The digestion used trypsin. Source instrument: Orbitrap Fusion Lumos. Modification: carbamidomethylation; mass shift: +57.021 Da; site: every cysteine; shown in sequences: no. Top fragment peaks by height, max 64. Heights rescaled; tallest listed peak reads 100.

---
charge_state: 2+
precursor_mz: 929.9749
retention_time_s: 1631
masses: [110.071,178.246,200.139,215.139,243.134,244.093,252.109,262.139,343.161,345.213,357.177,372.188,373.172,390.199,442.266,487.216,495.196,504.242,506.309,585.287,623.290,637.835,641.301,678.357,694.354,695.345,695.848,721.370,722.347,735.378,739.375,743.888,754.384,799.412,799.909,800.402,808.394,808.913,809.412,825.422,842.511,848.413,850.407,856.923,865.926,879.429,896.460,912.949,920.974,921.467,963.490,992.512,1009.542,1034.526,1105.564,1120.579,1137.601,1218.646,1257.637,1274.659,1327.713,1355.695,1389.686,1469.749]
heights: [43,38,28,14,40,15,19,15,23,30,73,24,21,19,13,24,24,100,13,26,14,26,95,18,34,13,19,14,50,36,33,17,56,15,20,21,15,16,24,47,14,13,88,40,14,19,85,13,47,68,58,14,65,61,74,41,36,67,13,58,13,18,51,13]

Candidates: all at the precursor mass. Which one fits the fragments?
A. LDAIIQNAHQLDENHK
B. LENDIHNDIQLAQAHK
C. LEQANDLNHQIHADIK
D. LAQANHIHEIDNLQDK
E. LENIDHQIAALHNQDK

LENIDHQIAALHNQDK, option E.

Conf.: very strong
Ion assignments:
110.071 → H immonium
215.139 → a2
243.134 → b2
244.093 → EN internal
252.109 → HN internal
262.139 → y2
343.161 → NID internal
357.177 → b3
372.188 → y3-H2O
373.172 → y3-NH3
390.199 → y3
487.216 → y4-NH3
495.196 → HNQD internal
504.242 → y4
585.287 → b5
623.290 → y5-H2O
637.835 → y11^2+
641.301 → y5
678.357 → b12^2+
694.354 → a6
695.345 → y12^2+
695.848 → y12^2+ M+1
722.347 → b6
735.378 → b13^2+
754.384 → y6
799.412 → b14^2+
799.909 → y14-H2O^2+
800.402 → y14-NH3^2+
808.394 → y7-NH3
808.913 → y14^2+
809.412 → y14^2+ M+1
825.422 → y7
848.413 → b15-NH3^2+
850.407 → b7
856.923 → b15^2+
879.429 → y8-NH3
896.460 → y8
920.974 → precursor-H2O^2+
921.467 → precursor-NH3^2+
963.490 → b8
992.512 → y9-NH3
1009.542 → y9
1034.526 → b9
1105.564 → b10
1120.579 → y10-NH3
1137.601 → y10
1218.646 → b11
1257.637 → y11-NH3
1274.659 → y11
1327.713 → a12
1355.695 → b12
1389.686 → y12
1469.749 → b13